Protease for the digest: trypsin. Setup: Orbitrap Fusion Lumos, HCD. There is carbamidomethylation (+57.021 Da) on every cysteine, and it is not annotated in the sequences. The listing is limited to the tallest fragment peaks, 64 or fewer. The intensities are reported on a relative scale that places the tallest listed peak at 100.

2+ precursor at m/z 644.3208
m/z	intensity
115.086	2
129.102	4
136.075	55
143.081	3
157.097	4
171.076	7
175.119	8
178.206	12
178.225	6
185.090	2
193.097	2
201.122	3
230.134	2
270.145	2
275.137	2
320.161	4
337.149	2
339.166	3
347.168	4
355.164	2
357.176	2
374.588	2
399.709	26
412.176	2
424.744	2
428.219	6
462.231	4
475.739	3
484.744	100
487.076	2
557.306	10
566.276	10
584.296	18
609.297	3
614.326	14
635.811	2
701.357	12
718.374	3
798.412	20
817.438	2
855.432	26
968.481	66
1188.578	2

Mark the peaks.
a(2): 129.102
imm. Y: 136.075
int(P(+15.99)G-CO): 143.081
b(2): 157.097
int(P(+15.99)G): 171.076
y(1): 175.119
int(PS): 185.090
b(3): 320.161
int(PSGP): 339.166
y(3): 347.168
int(P(+15.99)GPS): 355.164
y(8) 2+: 399.709
y(9) 2+: 428.219
y(10)-H2O 2+: 475.739
y(10) 2+: 484.744
y(5): 557.306
y(11) 2+: 566.276
y(6): 614.326
parent-NH3 2+: 635.811
y(7): 701.357
y(8): 798.412
y(9): 855.432
y(10): 968.481

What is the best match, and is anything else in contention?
{"VGYP(+15.99)GPSGPLGDR": "good, 90%"}

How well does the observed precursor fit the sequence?
Calc. m/z 644.3200, error +1.2 ppm.

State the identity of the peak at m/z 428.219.
The peak at m/z 428.219 belongs to y(9) 2+, i.e. the last 9 residues (GPSGPLGDR), charge 2+.

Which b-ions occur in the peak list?
b2 and b3.

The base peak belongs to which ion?
The peak at m/z 484.744 is y(10) 2+: the last 10 residues (PGPSGPLGDR), charge 2+.